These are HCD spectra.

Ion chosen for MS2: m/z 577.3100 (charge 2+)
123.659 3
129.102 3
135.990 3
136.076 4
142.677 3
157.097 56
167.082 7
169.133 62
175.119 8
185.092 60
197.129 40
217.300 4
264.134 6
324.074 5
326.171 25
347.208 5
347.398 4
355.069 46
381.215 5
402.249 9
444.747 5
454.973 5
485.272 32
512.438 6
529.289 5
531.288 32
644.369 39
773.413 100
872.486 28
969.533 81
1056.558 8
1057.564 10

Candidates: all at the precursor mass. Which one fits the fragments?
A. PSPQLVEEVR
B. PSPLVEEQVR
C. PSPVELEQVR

(C)

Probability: 90%
Fragment assignments: 175.119 y1+, 402.249 y3+, 531.288 y4+, 644.369 y5+, 773.413 y6+, 872.486 y7+, 969.533 y8+, 485.272 y8++, 1056.558 y9+, 185.092 b2+, 381.215 b4+, 167.082 b2-H2O+, 264.134 b3-H2O+, 157.097 a2+, 169.133 PV-CO internal, 197.129 PV internal, 326.171 PVE internal